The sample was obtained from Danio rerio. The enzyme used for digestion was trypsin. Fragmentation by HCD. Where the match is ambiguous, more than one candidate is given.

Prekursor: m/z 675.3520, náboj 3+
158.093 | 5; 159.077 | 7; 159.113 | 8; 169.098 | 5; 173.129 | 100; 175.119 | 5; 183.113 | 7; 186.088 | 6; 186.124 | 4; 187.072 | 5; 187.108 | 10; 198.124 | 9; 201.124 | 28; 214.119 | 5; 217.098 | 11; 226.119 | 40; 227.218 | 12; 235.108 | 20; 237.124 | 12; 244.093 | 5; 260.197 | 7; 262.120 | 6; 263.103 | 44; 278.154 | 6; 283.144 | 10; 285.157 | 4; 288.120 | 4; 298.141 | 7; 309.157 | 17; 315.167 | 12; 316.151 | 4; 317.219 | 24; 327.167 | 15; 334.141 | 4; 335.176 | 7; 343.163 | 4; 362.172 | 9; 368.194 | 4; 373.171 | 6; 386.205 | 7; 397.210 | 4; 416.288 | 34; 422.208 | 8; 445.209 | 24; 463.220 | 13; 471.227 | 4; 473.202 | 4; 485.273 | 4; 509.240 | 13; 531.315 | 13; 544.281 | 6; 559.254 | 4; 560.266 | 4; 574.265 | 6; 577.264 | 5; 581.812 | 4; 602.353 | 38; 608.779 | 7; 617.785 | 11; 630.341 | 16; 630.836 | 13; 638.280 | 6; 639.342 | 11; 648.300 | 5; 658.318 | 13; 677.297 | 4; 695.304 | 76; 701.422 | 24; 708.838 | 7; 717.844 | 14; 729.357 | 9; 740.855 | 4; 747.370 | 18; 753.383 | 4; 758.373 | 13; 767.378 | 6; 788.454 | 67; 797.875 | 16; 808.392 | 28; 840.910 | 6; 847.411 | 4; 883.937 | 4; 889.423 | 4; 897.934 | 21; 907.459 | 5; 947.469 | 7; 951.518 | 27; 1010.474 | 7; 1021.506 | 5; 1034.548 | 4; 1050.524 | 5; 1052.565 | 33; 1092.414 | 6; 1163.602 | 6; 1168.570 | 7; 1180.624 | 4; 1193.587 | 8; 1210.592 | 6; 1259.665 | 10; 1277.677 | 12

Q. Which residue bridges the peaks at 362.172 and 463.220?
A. Gap: 101.048 | Match: threonine (T) | Residue mass: 101.048

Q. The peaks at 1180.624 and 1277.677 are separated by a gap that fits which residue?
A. Peak-to-peak difference 97.053; matches proline (P), residue mass 97.053.

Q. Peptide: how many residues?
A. Number of residues: 19.

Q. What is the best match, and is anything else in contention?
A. FDVTVNAPQTYSVADVGLK 99%

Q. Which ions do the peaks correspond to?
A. 260.197 y2 | 317.219 y3 | 159.113 y3(2+) | 416.288 y4 | 531.315 y5 | 602.353 y6 | 701.422 y7 | 788.454 y8 | 951.518 y9 | 1052.565 y10 | 1180.624 y11 | 1277.677 y12 | 639.342 y12(2+) | 263.103 b2 | 362.172 b3 | 463.220 b4 | 747.370 b7 | 1034.548 y10-H2O | 1163.602 y11-NH3 | 581.812 y11-H2O(2+) | 1259.665 y12-H2O | 630.341 y12-H2O(2+) | 630.836 y12-NH3(2+) | 445.209 b4-H2O | 544.281 b5-H2O | 658.318 b6-H2O | 729.357 b7-H2O | 235.108 a2 | 158.093 internal NA-CO | 159.077 internal AD-CO | 169.098 internal AP | 186.088 internal NA | 186.124 internal VN-CO | 187.072 internal AD | 187.108 internal SV | 198.124 internal PQ-CO | 214.119 internal VN | 226.119 internal PQ | 285.157 internal VNA | 298.141 internal DVT-H2O | 309.157 internal PQT-H2O | 315.167 internal TVN | 316.151 internal DVT | 327.167 internal PQT | 343.163 internal ADVG | 373.171 internal SVAD | 386.205 internal TVNA | 577.264 internal PQTYS
Likely interfering peptide: SISAENPFHNIHSVFNVIGESSGMK (4+, m/z 676.08): 201.124 b2 | 278.154 y2 | 335.176 y3 | 422.208 y4 | 509.240 y5 | 638.280 y6 | 695.304 y7 | 808.392 y8 | 907.459 y9 | 1021.506 y10 | 1168.570 y11 | 1210.592 b11